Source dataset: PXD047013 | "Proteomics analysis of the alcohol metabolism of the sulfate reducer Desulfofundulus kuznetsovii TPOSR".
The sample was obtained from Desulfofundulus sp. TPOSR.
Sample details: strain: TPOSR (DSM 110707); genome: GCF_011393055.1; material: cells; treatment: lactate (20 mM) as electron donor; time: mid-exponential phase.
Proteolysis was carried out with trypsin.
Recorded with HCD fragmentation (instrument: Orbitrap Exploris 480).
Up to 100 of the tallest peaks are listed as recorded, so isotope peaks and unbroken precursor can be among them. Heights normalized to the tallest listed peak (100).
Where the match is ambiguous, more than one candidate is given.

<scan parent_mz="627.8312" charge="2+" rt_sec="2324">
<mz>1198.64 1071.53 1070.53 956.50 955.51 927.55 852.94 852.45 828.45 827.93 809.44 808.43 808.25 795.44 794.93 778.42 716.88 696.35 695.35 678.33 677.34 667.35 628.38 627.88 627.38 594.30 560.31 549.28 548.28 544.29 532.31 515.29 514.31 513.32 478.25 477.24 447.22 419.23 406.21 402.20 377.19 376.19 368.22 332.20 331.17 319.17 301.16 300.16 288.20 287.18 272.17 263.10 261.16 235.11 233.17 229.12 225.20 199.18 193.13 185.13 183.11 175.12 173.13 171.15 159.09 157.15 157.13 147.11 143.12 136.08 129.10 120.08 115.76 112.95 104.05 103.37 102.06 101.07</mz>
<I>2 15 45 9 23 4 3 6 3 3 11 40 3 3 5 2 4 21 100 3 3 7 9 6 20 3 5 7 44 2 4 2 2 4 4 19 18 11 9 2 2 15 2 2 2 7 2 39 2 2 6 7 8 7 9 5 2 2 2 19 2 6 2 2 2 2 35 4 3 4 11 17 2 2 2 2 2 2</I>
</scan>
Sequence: ALDFLFAASGSR (confident)
Modifications: none
Chemical formula: C57H87N15O17
Monoisotopic mass: 1253.6404 Da
Share of listed intensity explained: 74%
Protein match: Radical SAM core domain-containing protein (SAMN02745219_00865, A0A1M6D8U2)
Position in protein: 130-141
Observed mass: 1253.648 Da
Interpreted peaks: 175.12: y1 | 319.17: y3 | 406.21: y4 | 477.24: y5 | 548.28: y6 | 695.35: y7 | 808.43: y8 | 955.51: y9 | 1070.53: y10 | 185.13: b2 | 300.16: b3 | 447.22: b4 | 560.31: b5 | 677.34: y7-H2O | 157.13: a2 | 419.23: a4 | 532.31: a5 | 229.12: int. LD | 233.17: int. FL-CO | 235.11: int. DF-CO | 261.16: int. FL | 263.10: int. DF | 332.20: int. LFA | 376.19: int. LDF | 120.08: F immonium | 377.19: int. LDF iso1 | 478.25: y5 iso1 | 549.28: y6 iso1 | 696.35: y7 iso1 | 809.44: y8 iso1